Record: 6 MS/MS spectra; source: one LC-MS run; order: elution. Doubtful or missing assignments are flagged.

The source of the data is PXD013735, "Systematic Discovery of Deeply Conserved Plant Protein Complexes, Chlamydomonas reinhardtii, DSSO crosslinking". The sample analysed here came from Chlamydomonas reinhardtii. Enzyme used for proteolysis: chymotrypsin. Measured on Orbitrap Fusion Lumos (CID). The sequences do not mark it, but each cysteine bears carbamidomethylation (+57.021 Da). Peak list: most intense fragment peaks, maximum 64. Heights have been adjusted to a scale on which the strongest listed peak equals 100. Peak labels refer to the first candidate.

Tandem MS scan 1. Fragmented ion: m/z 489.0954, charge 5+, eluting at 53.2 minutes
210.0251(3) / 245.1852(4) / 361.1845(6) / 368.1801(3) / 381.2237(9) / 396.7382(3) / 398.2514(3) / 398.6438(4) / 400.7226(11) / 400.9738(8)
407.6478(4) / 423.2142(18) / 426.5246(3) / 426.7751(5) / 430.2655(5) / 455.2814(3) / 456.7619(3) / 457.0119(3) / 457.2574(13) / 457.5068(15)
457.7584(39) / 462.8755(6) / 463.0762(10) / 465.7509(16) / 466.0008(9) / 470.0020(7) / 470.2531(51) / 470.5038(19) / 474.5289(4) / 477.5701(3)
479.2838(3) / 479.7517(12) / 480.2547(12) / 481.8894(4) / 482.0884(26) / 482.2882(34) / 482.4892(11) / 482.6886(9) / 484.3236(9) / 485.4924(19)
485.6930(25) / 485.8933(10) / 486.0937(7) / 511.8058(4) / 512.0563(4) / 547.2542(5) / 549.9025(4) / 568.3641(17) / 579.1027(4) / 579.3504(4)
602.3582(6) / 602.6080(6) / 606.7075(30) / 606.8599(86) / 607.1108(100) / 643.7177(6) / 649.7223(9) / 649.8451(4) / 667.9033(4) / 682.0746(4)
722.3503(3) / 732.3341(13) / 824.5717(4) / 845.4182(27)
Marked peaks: {"y4": 484.3236, "y7": 824.5717, "y14 3+": 568.3641, "y15 3+": 606.7075, "y16 3+": 649.7223, "y17 3+": 682.0746, "b3": 398.2514, "b3-NH3": 381.2237, "b6-NH3": 722.3503, "b6-H2O 2+": 361.1845, "precursor-H2O 5+": 485.4924, "precursor-NH3 5+": 485.6930, "precursor-NH3 5+ isotope": 485.8933, "precursor-NH3 5+ 2nd isotope": 486.0937}
Top candidate: QRLPEDLQPRLRDKLVPRVL [90%]
PTMs: none | Precursor error: +0.6 ppm | Backbone bonds with an ion: 6 of 19 | Protein match: Guanine nucleotide-binding protein subunit beta-like protein (CHLRE_12g495650v5, A0A2K3D224) | Stretches of unproven order: Q1-L3, L7-D13, K14-V16, P17-L20

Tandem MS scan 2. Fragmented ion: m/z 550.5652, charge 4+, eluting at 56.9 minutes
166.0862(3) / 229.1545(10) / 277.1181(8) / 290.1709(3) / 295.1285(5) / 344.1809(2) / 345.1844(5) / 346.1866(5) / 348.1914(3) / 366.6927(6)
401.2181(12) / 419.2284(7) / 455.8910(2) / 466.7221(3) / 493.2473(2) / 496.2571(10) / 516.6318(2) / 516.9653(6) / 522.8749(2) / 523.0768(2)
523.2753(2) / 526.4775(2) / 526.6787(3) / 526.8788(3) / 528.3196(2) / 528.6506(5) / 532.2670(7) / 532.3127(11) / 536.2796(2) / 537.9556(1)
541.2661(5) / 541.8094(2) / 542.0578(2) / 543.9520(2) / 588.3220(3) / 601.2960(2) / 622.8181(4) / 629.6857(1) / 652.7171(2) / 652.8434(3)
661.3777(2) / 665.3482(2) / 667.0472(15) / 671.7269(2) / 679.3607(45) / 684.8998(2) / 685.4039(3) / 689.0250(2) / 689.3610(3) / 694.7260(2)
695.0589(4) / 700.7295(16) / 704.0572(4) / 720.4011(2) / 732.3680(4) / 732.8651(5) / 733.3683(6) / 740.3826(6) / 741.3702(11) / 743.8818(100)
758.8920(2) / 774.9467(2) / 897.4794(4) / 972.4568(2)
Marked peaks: {"y9 2+": 588.3220, "y10 2+": 652.8434, "y16 3+": 667.0472, "y17 3+": 700.7295, "y8-NH3 2+": 523.2753}
Top candidate: VTIRLPSKEIRLVSKNCW [60%]

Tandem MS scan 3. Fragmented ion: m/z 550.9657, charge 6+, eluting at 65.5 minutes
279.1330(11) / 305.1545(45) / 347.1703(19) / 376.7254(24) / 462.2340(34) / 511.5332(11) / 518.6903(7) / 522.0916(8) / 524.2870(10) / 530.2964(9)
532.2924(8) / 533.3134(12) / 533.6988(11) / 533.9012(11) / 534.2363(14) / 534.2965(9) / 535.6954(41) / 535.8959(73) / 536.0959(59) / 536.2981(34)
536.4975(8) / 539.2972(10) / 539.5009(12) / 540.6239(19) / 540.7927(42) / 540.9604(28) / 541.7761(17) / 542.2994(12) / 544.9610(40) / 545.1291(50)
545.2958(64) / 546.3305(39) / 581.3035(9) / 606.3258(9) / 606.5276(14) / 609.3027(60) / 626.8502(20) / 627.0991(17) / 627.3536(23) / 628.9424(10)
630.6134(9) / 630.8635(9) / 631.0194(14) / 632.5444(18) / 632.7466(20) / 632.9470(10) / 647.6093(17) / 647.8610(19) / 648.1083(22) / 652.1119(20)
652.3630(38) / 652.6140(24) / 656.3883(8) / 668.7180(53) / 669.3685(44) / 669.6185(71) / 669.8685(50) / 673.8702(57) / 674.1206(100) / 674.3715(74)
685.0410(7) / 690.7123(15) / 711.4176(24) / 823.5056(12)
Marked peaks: {"y3": 462.2340, "y4": 609.3027, "y4 2+": 305.1545}
Top candidate: [Acetyl]-TISTPEREAKKVKIAVDRNPVETSFEKW [60%]

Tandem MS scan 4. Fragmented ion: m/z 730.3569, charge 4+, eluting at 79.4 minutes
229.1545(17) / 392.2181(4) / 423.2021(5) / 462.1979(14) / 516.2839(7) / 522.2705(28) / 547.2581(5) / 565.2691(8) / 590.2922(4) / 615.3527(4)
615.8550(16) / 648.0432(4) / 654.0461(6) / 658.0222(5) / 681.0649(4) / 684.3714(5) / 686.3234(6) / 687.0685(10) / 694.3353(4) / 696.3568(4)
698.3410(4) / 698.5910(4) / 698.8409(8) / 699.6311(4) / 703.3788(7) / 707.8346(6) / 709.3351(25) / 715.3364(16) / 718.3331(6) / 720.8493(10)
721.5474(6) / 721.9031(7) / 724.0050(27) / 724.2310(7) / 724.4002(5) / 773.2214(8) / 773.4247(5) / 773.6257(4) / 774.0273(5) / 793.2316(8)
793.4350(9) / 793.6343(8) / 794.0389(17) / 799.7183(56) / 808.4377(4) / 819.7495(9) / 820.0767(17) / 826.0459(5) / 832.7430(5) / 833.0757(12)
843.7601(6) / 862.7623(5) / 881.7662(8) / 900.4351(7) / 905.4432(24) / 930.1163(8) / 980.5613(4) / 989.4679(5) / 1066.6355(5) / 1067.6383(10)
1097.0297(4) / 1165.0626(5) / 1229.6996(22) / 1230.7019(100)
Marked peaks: {"y4": 462.1979, "y5": 590.2922, "y6": 703.3788, "y9": 989.4679, "y26 3+": 799.7183, "y27 3+": 832.7430, "y28 3+": 881.7662, "y29 4+": 698.3410, "b4": 423.2021, "b5": 522.2705, "b26 2+": 1165.0626, "b27 3+": 819.7495, "b30 3+": 905.4432, "y29 4+ isotope": 698.5910, "y29 4+ 2nd isotope": 698.8409, "b27 3+ isotope": 820.0767, "y27 3+ isotope": 833.0757}
Top candidate: GAFFVPPSSGGGGGGQAAKDALGNDIKAGEW [90%]
PTMs: none | Precursor error: -0.3 ppm | Backbone bonds with an ion: 9 of 30 | Protein match: Cytochrome b6-f complex iron-sulfur subunit, chloroplastic (petC, P49728) | Stretches of unproven order: G1-A2, P6-L22, G23-D25, A28-E30

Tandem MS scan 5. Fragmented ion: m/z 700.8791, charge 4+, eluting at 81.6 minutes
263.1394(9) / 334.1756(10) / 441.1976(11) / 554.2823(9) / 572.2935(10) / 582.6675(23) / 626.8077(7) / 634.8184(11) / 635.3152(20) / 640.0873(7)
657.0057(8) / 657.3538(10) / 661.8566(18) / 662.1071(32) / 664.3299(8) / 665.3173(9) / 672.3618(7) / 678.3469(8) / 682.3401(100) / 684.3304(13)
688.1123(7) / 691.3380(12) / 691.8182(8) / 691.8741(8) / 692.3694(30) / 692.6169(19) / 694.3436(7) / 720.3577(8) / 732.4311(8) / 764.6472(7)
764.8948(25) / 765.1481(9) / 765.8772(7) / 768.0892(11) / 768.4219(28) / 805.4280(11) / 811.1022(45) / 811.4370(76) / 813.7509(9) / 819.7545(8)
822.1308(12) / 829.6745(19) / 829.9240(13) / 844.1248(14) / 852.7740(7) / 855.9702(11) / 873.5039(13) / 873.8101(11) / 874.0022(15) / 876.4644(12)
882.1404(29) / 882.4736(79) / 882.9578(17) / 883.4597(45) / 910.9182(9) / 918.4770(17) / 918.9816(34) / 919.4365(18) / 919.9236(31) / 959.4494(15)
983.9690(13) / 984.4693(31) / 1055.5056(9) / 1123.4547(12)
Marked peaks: {"y12 2+": 732.4311, "y15 2+": 873.5039, "y15 3+": 582.6675, "y20 3+": 768.0892, "y21 3+": 811.1022, "y22 3+": 844.1248, "y23 3+": 882.1404, "y23 4+": 661.8566, "b7": 684.3304, "b10": 1055.5056, "b24 3+": 873.8101, "y23 4+ isotope": 662.1071, "y20 3+ isotope": 768.4219, "y21 3+ isotope": 811.4370, "y15 2+ isotope": 874.0022, "y23 3+ isotope": 882.4736}
Top candidate: GVNVENAKENPNALLQRVTKTLTQY [90%]
PTMs: none | Precursor error: -0.2 ppm | Backbone bonds with an ion: 8 of 24 | Protein match: Small ribosomal subunit protein uS3c (rps3, Q08365) | Stretches of unproven order: G1-V2, N6-A7, K8-N10, P11-A13, L14-Q24

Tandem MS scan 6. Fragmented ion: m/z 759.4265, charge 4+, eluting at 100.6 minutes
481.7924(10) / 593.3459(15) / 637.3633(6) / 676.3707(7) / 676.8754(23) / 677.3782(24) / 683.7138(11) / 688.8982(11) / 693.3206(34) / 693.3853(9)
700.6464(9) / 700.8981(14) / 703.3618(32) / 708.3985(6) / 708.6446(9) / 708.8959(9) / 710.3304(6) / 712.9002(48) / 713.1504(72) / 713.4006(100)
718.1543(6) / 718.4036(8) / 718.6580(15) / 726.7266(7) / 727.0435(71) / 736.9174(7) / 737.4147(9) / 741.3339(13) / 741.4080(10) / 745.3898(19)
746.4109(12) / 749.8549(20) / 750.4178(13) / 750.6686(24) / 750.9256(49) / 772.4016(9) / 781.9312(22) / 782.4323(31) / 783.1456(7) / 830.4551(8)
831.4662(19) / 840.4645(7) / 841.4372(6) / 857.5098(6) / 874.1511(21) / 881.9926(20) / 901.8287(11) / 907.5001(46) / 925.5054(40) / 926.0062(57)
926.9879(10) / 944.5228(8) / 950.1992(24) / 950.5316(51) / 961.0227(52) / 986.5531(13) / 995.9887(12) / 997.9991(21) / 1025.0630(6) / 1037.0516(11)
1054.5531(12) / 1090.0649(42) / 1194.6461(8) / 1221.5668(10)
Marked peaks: {"y8 2+": 481.7924, "y12 2+": 688.8982, "y13 2+": 746.4109, "y14 2+": 781.9312, "y15 2+": 831.4662, "y16 2+": 881.9926, "y17 2+": 925.5054, "y18 2+": 961.0227, "y19 2+": 1025.0630, "y19 3+": 683.7138, "y20 3+": 726.7266, "y25 3+": 907.5001, "y26 3+": 950.1992, "y26 4+": 712.9002, "b8": 857.5098, "b9": 986.5531, "b11 2+": 593.3459, "b14 2+": 736.9174, "b20 2+": 1037.0516, "y26 4+ isotope": 713.1504, "y26 4+ 2nd isotope": 713.4006, "b14 2+ isotope": 737.4147, "y14 2+ isotope": 782.4323, "y17 2+ isotope": 926.0062, "y26 3+ isotope": 950.5316}
Top candidate: SVKTTNLLEKASTVADSIVDALEKRKAF [90%]
PTMs: none | Precursor error: +1.9 ppm | Backbone bonds with an ion: 12 of 27 | Protein match: Small ribosomal subunit protein uS3c (rps3, Q08365) | Stretches of unproven order: S1-V2, T4-L8, S17-D20, A21-F28